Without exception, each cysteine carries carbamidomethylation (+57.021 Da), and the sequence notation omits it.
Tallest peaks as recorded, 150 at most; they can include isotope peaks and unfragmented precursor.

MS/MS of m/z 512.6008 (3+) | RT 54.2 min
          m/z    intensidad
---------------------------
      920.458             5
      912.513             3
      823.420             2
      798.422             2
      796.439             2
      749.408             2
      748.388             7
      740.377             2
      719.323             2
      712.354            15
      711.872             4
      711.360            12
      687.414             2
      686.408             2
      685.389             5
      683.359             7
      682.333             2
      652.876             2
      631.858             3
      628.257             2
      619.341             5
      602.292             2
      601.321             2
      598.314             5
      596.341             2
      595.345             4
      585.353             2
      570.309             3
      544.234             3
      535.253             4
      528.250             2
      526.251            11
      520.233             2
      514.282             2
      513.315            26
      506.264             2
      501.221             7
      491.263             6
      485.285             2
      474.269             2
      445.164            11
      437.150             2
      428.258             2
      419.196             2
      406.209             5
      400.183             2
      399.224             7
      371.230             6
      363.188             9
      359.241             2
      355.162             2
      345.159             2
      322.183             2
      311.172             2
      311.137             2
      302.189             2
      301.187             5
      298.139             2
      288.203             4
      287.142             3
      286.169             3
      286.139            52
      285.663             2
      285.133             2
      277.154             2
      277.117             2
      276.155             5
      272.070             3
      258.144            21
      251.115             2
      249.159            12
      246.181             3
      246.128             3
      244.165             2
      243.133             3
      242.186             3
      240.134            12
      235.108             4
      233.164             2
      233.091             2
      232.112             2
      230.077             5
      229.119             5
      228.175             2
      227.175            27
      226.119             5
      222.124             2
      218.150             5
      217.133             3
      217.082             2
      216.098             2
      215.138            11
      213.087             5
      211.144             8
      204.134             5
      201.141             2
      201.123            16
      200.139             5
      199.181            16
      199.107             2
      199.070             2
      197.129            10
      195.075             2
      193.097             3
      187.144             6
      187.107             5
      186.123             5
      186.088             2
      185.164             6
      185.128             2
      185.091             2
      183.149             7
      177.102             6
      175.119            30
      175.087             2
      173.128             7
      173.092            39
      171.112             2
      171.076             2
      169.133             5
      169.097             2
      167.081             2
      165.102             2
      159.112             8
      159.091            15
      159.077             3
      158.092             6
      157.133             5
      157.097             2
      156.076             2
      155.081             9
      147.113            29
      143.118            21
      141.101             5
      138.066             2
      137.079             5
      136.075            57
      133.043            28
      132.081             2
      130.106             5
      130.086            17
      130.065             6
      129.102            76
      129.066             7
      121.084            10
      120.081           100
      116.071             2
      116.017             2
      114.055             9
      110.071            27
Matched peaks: y1-H2O = 129.102 | imm(Y) = 136.075 | y3-H2O++ = 173.092 | y1 = 147.113 | imm(C(cam)) = 133.043 | y2-H2O = 258.144 | y1-NH3 = 130.086 | y6 = 712.354 | b6 = 711.360 | y4 = 526.251 | b1 = 114.055 | y3 = 363.188 | b4 = 501.221 | y1-H2O 13C = 130.106 | y2 = 276.155 | imm(Y) 13C = 137.079 | y12++ = 711.872 | y11++ = 631.858 | b4++ = 251.115 | y10++ = 596.341
Top hit: [Acetyl]-ACARPLISVYSEK
How sure: 0.99
Modified residues: acetylation on the N-terminus | Theoretical neutral mass: 1534.7814 Da | Error: -0.5 ppm | Intensity explained: 32% | Bonds covered: 10 of 12 | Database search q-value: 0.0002 | Neutral mass: 1534.781 Da | Order taken from the database: P5-L6, S8-V9

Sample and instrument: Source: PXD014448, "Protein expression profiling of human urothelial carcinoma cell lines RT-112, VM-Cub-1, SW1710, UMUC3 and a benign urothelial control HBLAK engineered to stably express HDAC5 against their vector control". The analysed material came from Homo sapiens. Recorded for this sample: strain: SW1710; material: cultured cells; genotype: HDAC5 overexpression (lentiviral); health: urothelial carcinoma; medium: DMEM GlutaMAX with 10% fetal calf serum. The proteins had been digested by trypsin. Instrument used: Q Exactive. Fragmentation used: HCD.